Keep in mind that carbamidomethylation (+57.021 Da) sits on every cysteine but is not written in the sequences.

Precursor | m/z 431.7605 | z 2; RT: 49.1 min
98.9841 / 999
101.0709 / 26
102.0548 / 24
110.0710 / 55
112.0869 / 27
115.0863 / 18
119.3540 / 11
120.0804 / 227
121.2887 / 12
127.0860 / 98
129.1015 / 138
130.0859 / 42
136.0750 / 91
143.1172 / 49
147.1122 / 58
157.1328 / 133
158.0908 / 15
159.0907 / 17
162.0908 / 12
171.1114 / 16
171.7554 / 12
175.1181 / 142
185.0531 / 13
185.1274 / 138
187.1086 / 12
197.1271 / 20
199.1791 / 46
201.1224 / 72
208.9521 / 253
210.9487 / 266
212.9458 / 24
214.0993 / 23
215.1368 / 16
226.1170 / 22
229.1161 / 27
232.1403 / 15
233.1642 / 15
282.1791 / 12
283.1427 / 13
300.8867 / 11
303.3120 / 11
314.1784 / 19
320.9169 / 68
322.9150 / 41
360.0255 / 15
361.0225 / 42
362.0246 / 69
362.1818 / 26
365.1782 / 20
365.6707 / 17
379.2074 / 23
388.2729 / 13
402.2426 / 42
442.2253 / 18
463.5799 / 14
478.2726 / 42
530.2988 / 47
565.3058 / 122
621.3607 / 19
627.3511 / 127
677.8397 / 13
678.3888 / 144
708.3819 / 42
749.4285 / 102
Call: IALSVFGR, 0.99
Mods: none; Formula: C40H67N11O10; Precursor mass error: -0.9 ppm; Bonds covered: 7 of 7; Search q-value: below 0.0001; Protein match: Peptidase M50 domain-containing protein (PHATRDRAFT_44486, B7FUA2); Location: 754-761
Assigned peaks:
  112.0869 imm R-NH3
  120.0804 imm F
  157.1328 a2
  158.0908 y1-NH3
  175.1181 y1
  185.1274 b2
  232.1403 y2
  362.1818 y3-NH3
  379.2074 y3
  478.2726 y4
  565.3058 y5
  678.3888 y6
  749.4285 y7

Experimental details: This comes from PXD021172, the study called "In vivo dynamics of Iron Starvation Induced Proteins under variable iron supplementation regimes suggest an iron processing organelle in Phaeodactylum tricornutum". In terms of species, the sample is from Phaeodactylum tricornutum. The sample: material: cells. The digestion used trypsin. Recorded on Q Exactive Plus.